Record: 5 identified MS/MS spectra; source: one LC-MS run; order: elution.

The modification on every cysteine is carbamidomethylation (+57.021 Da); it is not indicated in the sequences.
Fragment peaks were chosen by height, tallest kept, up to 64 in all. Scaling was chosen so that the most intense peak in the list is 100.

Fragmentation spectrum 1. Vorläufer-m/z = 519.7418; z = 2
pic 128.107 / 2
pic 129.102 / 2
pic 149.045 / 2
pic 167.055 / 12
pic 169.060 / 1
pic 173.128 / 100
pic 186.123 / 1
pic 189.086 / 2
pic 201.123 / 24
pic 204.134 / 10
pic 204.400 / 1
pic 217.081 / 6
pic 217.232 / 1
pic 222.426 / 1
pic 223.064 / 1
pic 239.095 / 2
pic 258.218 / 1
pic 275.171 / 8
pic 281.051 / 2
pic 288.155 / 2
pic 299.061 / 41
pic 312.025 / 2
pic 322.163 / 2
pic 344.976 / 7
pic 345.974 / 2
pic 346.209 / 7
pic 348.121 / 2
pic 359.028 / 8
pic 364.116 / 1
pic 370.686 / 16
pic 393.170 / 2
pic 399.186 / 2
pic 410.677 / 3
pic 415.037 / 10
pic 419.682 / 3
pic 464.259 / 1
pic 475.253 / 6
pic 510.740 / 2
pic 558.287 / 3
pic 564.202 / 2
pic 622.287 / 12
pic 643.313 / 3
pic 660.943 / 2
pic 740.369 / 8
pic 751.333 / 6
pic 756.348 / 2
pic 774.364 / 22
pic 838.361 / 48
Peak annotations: 204.134 y2+ +GK; 275.171 y3+ +A; 346.209 y4+ +A; 475.253 y5+ +E; 622.287 y6+ +M[+15.9949]; 751.333 y7+ +E; 838.361 y8+ +S; 419.682 y8++; 201.123 b2+ +SL; 288.155 b3+ +S; 129.102 y1-H2O+; 186.123 y2-H2O+; 558.287 y6-CH4SO+; 774.364 y8-CH4SO+; 410.677 y8-H2O++; 399.186 b4-H2O+; 173.128 a2+; 510.740 precursor-H2O++; 189.086 int SE-CO; 217.081 int SE; 348.121 int M[+15.9949]EA; 364.116 int SEM[+15.9949]
Top hit: SLSEM[+15.9949]EAAGK
Confidence: secure
Molecular formula: C41H71N11O18S; Calculated mass: 1037.4699 Da; Bonds covered: 7 of 9; Protein: DnaJ homolog subfamily B member 2 (DNAJB2, P25686); Neutral mass: 1037.469 Da

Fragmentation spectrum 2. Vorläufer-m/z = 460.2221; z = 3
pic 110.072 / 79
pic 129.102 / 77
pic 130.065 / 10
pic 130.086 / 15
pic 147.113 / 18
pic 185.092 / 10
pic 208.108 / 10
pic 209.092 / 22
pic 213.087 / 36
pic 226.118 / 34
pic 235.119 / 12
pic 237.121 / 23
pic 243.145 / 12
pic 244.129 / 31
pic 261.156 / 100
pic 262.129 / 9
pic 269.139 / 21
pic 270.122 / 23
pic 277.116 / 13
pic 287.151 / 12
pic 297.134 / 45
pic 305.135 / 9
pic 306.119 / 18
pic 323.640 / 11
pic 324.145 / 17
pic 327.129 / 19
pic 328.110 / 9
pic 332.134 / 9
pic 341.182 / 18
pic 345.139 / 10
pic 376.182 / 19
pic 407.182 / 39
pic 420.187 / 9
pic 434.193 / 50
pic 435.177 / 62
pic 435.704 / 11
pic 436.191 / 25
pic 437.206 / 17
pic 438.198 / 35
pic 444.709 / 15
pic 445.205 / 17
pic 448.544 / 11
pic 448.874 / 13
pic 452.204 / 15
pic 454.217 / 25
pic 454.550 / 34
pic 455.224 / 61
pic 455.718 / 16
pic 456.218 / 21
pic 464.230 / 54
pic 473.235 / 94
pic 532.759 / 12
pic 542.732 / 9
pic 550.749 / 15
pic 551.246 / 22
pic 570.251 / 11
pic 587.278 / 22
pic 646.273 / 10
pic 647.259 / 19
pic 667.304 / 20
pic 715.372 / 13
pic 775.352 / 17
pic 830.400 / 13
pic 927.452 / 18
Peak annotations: 147.113 y1+ +K; 261.156 y2+ +N; 376.182 y3+ +D; 473.235 y4+ +P; 237.121 y4++; 587.278 y5+ +N; 715.372 y6+ +K; 830.400 y7+ +D; 927.452 y8+ +P; 464.230 y8++; 532.759 y9++ +H; 452.204 b3+ +QWH; 129.102 y1-H2O+; 130.086 y1-NH3+; 243.145 y2-H2O+; 244.129 y2-NH3+; 455.224 y4-H2O+; 570.251 y5-NH3+; 455.718 y8-NH3++; 297.134 b2-H2O+; 434.193 b3-H2O+; 435.177 b3-NH3+; 646.273 b5-H2O+; 647.259 b5-NH3+; 323.640 b5-H2O++; 775.352 b6-NH3+; 444.709 b7-H2O++; 445.205 b7-NH3++; 550.749 b9-H2O++; 551.246 b9-NH3++; 287.151 a2+; 454.217 precursor-H2O+++; 454.550 precursor-NH3+++; 185.092 int PD-CO; 213.087 int PD; 235.119 int HP; 324.145 int WH; 327.129 int NPD; 341.182 int PDK; 667.304 int PDKNPD; 110.072 imm. H
Top hit: QWHPDKNPDNK
Confidence: secure
Molecular formula: C60H87N19O19; Calculated mass: 1377.6426 Da; Bonds covered: 9 of 10; Protein: DnaJ homolog subfamily B member 2 (DNAJB2, P25686); Neutral mass: 1377.644 Da

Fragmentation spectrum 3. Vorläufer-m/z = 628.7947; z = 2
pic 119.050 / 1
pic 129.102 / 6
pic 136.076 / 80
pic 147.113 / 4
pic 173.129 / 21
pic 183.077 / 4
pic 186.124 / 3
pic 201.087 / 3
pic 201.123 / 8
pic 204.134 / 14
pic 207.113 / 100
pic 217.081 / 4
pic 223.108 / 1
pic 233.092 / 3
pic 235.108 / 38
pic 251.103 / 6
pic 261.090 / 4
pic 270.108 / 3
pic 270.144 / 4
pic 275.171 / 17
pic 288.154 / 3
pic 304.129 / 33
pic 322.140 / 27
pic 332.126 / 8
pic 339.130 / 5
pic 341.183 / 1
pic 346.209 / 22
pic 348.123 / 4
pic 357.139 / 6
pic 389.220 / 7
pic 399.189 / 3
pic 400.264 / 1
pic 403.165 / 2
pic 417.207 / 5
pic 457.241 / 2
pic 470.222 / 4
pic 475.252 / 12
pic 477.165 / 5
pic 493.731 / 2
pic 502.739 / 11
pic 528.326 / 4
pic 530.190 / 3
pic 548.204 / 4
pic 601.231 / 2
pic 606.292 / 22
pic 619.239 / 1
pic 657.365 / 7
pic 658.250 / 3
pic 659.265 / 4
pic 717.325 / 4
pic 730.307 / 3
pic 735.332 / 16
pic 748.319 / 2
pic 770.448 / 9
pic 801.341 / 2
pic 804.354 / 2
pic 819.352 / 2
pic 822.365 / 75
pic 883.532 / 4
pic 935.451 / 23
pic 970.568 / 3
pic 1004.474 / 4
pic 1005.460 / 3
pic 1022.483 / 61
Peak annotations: 147.113 y1+ +K; 204.134 y2+ +G; 275.171 y3+ +A; 346.209 y4+ +A; 475.252 y5+ +E; 606.292 y6+ +M; 735.332 y7+ +E; 822.365 y8+ +S; 935.451 y9+ +L; 1022.483 y10+ +S; 235.108 b2+ +AY; 322.140 b3+ +S; 129.102 y1-H2O+; 186.124 y2-H2O+; 457.241 y5-H2O+; 717.325 y7-H2O+; 804.354 y8-H2O+; 1004.474 y10-H2O+; 1005.460 y10-NH3+; 502.739 y10-H2O++; 304.129 b3-H2O+; 207.113 a2+; 173.129 int SL-CO; 183.077 int EA-H2O; 201.087 int EA; 201.123 int SL; 217.081 int SE; 223.108 int YS-CO; 233.092 int YS-H2O; 251.103 int YS; 261.090 int EM; 270.144 int SLS-H2O; 288.154 int SLS; 332.126 int MEA; 348.123 int SEM; 403.165 int MEAA; 477.165 int SEME; 136.076 imm. Y
Top hit: AYSLSEMEAAGK
Confidence: secure
Molecular formula: C53H85N13O20S; Calculated mass: 1255.5755 Da; Bonds covered: 10 of 11; Protein: DnaJ homolog subfamily B member 2 (DNAJB2, P25686); Neutral mass: 1255.575 Da

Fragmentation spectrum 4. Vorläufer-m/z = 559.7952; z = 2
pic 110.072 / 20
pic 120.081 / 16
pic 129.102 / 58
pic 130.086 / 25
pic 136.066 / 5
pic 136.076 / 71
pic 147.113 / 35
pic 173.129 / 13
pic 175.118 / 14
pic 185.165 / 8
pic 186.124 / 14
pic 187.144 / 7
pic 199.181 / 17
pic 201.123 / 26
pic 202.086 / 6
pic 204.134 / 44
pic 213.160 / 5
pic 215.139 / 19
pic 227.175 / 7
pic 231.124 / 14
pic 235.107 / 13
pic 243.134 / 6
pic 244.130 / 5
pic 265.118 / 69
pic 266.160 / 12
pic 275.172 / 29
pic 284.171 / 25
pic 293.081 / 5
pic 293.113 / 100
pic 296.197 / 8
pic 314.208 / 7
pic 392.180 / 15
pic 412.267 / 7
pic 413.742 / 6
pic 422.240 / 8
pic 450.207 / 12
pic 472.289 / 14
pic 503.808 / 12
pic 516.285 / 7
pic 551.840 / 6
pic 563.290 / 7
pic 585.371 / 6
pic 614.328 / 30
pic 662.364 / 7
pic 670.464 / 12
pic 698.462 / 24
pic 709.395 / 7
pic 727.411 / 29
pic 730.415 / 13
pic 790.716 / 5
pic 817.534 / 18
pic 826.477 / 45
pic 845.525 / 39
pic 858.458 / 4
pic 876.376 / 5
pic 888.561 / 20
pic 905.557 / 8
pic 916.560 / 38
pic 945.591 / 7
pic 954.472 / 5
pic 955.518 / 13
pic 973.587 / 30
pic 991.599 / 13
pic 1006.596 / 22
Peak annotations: 147.113 y1+ +K; 284.171 y2+ +H; 412.267 y3+ +K; 614.328 y5+ +SD; 727.411 y6+ +L; 826.477 y7+ +V; 413.742 y7++; 955.518 y8+ +E; 293.113 b2+ +YE; 392.180 b3+ +V; 129.102 y1-H2O+; 130.086 y1-NH3+; 266.160 y2-H2O+; 709.395 y6-H2O+; 954.472 b8-H2O+; 265.118 a2+; 173.129 int LS-CO; 185.165 int VL-CO; 201.123 int LS; 213.160 int VL; 244.130 int DK; 110.072 imm. H; 136.076 imm. Y
Top hit: YEVLSDKHK
Confidence: secure
Molecular formula: C50H79N13O16; Calculated mass: 1117.5768 Da; Bonds covered: 7 of 8; Protein: DnaJ homolog subfamily B member 2 (DNAJB2, P25686); Neutral mass: 1117.576 Da

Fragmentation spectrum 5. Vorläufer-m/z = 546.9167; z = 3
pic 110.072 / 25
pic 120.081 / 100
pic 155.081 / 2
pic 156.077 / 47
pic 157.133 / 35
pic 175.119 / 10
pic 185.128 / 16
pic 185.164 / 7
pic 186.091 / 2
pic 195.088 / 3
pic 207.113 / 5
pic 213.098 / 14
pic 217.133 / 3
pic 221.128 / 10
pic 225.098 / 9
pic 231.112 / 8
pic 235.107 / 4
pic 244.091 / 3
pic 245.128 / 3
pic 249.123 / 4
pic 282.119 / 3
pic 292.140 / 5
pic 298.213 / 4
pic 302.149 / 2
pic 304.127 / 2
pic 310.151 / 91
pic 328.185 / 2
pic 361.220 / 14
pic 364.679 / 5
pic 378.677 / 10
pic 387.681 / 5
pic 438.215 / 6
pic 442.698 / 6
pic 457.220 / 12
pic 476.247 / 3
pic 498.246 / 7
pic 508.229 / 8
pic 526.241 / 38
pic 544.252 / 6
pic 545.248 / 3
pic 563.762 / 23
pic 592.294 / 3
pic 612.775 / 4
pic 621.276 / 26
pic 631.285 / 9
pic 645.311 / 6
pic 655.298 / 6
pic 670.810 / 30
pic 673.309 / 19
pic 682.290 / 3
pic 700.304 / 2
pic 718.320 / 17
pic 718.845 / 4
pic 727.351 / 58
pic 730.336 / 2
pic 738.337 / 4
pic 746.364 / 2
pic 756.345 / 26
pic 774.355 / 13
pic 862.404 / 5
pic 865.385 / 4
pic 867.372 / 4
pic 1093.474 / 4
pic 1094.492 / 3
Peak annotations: 156.077 y1+ +H; 213.098 y2+ +G; 310.151 y3+ +P; 457.220 y4+ +F; 544.252 y5+ +S; 631.285 y6+ +S; 718.320 y7+ +S; 865.385 y8+ +F; 225.098 b2+ +HS; 282.119 b3+ +G; 526.241 b5+ +PF; 673.309 b6+ +F; 774.355 b7+ +T; 387.681 b7++; 195.088 y2-H2O+; 292.140 y3-H2O+; 700.304 y7-H2O+; 508.229 b5-H2O+; 655.298 b6-H2O+; 756.345 b7-H2O+; 378.677 b7-H2O++; 498.246 a5+; 645.311 a6+; 746.364 a7+; 155.081 int GP; 207.113 int FS-CO; 217.133 int PF-CO; 221.128 int FT-CO; 231.112 int FT-H2O; 235.107 int FS; 245.128 int PF; 249.123 int FT; 302.149 int GPF; 110.072 imm. H; 120.081 imm. F
Top hit: HSGPFFTFSSSFPGH
Confidence: secure
Molecular formula: C78H99N19O21; Calculated mass: 1637.7263 Da; Bonds covered: 12 of 14; Protein: DnaJ homolog subfamily B member 2 (DNAJB2, P25686); Neutral mass: 1637.728 Da

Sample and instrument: In terms of species, the sample is from Homo sapiens. Tandem mass spectra were obtained by HCD.